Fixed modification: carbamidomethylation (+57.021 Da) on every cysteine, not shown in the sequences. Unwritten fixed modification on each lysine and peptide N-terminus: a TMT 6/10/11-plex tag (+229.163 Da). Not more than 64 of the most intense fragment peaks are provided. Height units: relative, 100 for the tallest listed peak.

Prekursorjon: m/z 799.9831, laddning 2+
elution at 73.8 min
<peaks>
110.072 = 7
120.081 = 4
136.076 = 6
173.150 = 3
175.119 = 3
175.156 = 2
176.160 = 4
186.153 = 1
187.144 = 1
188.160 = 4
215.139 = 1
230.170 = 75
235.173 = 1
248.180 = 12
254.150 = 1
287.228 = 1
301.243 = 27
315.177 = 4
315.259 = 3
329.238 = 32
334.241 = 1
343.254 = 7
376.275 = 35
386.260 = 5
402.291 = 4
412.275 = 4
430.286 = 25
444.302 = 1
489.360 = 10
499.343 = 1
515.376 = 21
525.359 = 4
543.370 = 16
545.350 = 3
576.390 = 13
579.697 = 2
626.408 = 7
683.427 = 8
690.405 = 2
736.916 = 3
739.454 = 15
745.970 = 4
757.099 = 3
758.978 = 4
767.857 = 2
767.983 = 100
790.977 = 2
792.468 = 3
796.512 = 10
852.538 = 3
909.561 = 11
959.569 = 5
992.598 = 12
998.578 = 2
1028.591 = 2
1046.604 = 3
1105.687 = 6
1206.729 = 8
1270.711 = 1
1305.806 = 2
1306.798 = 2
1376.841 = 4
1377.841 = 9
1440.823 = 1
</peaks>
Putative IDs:
1. VTIM[Oxidation]GIYSIK	99%
Calculated mass: 1597.9519 Da
Explained intensity: 80%
Species: Mus musculus
Stretches of unproven order: none
Labelled peaks:
y_1+ 376.28
y_2+ 489.36
y_3+ 576.39
y_4+ 739.45
y_5+ 852.54
y_6+ 909.56
b_1+ 329.24
b_2+ 430.29
b_3+ 543.37
b_4+ 690.41
y_7-CH4SO+ 992.60
y_8-CH4SO+ 1105.69
y_9-CH4SO+ 1206.73
b_2-H2O+ 412.28
b_3-H2O+ 525.36
b_4-CH4SO+ 626.41
b_5-CH4SO+ 683.43
b_6-CH4SO+ 796.51
b_7-CH4SO+ 959.57
b_8-CH4SO+ 1046.60
a_1+ 301.24
a_2+ 402.29
a_3+ 515.38
prec-CH4SO++ 767.98
prec-H2O++ 790.98
int TI-CO 187.14
int TI 215.14
immonium Y 136.08
intact tag 230.17

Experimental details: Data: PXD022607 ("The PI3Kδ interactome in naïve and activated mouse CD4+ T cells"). Source organism: Mus musculus. Streptavidin pull-down of p110δ-AviTag or control from lysates; in-gel trypsin digestion; TMT10plex labelling; high-pH reversed-phase fractionation; nLC-MS/MS on Q Exactive Plus with HCD. Recorded for this sample: material: CD4+ T cell blasts; extract: streptavidin affinity purification; mixed: p110δ-AviTag vs control pull-down, unstimulated vs TCR-stimulated. The digestion used trypsin. Recorded with HCD fragmentation (instrument: Q Exactive Plus).